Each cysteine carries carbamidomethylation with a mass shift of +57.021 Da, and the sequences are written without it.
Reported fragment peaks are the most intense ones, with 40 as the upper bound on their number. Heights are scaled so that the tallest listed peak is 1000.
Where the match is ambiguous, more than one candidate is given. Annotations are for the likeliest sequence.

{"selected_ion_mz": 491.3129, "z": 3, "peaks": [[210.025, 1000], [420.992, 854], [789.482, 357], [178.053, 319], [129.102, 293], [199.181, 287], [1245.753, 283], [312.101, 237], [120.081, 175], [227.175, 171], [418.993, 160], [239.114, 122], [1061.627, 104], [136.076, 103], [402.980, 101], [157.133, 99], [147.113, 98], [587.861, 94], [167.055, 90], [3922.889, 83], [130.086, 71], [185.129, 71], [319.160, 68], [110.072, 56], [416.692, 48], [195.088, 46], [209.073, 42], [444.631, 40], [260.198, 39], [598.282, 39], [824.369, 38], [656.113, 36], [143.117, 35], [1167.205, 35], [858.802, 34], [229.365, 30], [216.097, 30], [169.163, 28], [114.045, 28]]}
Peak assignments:
ion	m/z
y1 +K	147.11
y2 +L	260.20
y7	789.48
y10 +SGK	1061.63
y11++ +I	587.86
y12 +A	1245.75
b2 +IL	227.18
y1-H2O	129.10
y1-NH3	130.09
a2	199.18
imm(Y)	136.08
Candidate peptides:
* ILAISGKPGLYVLK - 0.90
Monoisotopic mass: 1470.9174 Da | Mass error: -0.4 ppm | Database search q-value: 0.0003

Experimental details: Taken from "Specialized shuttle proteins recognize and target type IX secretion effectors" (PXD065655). Species of origin: Flavobacterium johnsoniae. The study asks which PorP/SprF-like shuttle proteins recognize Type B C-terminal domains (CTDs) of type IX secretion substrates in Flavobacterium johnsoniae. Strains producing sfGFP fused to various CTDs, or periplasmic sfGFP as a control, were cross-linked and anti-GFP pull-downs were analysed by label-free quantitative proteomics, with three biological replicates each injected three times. Conditions of this sample: strain: CJ1827 (streptomycin-resistant derivative of ATCC 17061); material: cell lysate; medium: Casitone Yeast Extract (CYE); extract: anti-GFP co-immunoprecipitation after DSSO cross-linking. Protease for the digest: trypsin. Data were collected on Q Exactive Plus. Fragment peaks have been charge-reduced to 1+ wherever their charge could be determined.